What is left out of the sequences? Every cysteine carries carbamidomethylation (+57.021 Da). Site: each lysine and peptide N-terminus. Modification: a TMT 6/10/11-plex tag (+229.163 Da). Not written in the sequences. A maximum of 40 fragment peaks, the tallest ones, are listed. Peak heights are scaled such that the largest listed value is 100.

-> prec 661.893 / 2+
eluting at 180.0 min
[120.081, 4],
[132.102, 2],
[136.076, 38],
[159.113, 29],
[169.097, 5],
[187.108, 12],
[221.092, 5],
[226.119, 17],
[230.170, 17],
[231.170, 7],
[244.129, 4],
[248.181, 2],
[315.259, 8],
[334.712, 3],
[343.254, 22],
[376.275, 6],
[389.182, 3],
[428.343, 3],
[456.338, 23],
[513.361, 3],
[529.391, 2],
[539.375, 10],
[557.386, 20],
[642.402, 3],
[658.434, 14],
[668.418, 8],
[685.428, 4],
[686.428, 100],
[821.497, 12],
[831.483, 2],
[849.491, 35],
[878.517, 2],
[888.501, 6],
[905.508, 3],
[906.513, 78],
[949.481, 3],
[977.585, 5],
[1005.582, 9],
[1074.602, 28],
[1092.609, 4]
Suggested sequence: LLTEYGVSVL [very high, 99%]
Elemental formula: C59[13C]4H104N11[15N]O18 | Calculated monoisotopic mass: 1321.7696 Da | Share of listed intensity explained: 94% | Bond coverage: 9 of 9 | Protein match: Amine oxidase [flavin-containing] A (MAOA, P21397) | Residues: 31-40 | Precursor neutral mass: 1321.771 Da | Order taken from the database: none
Fragment annotation: y(1) 132.102 | y(2) 231.170 | b(1) 343.254 | b(2) 456.338 | b(3) 557.386 | b(4) 686.428 | b(5) 849.491 | b(6) 906.513 | b(7) 1005.582 | b(8) 1092.609 | b(3)-H2O 539.375 | b(4)-H2O 668.418 | b(5)-H2O 831.483 | b(6)-H2O 888.501 | b(8)-H2O 1074.602 | a(1) 315.259 | a(2) 428.343 | a(3) 529.391 | a(4) 658.434 | a(5) 821.497 | a(6) 878.517 | a(7) 977.585 | internal-VS-CO 159.113 | internal-VS-H2O 169.097 | internal-VS 187.108 | internal-YG 221.092 | internal-GVS-H2O 226.119 | internal-GVS 244.129 | immonium Y 136.076 | tag ion 230.170

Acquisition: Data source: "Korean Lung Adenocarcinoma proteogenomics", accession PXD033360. The biological source of the sample is Homo sapiens. Sample details: material: lung tissue; clinical group: never-smoker lung adenocarcinoma without EGFR or ALK alteration; extract: tryptic peptides, high-pH reversed-phase fraction, global proteome; fraction: 10. Protein cleavage by trypsin. MS instrument: Q Exactive | fragmentation: HCD.